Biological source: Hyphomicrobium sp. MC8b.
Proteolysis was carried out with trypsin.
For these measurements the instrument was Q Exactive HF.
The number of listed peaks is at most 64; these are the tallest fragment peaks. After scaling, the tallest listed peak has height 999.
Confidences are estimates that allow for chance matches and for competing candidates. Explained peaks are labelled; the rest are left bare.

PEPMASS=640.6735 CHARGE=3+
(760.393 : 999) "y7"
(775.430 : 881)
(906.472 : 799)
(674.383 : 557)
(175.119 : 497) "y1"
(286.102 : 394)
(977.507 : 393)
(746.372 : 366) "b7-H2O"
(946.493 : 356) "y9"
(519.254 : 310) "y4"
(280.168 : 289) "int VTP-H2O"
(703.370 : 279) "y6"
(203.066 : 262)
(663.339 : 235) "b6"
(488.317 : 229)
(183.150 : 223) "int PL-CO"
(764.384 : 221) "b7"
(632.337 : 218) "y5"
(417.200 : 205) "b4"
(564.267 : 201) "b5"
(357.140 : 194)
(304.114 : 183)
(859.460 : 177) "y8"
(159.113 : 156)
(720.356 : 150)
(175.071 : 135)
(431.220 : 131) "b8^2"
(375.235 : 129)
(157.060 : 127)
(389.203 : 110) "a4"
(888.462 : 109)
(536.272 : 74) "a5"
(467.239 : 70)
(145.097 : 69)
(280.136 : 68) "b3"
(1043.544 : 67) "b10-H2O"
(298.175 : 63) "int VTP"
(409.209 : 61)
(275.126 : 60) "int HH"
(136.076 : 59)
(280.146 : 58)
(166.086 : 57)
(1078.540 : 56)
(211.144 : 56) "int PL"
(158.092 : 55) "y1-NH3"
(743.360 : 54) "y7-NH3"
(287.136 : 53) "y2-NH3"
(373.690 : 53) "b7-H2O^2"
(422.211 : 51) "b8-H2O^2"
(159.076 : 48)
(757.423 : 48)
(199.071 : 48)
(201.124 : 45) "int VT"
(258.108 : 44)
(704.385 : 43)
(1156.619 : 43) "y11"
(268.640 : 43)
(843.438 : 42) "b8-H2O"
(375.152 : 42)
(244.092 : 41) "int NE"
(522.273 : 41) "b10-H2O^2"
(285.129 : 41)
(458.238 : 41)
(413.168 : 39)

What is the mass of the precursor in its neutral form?
That works out to 1918.999 Da: (m/z − 1.00728) × 3.

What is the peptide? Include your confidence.
AAHHFVTPLSVGALTNER
Confidence: 99%
Probably co-isolated: SDTAMTGEISLR, 2+, precursor 640.81. Ions: 203.066 is b2 | 304.114 is b3 | 375.152 is b4 | 375.235 is y3 | 488.317 is y4 | 674.383 is y6 | 775.430 is y7 | 906.472 is y8 | 977.507 is y9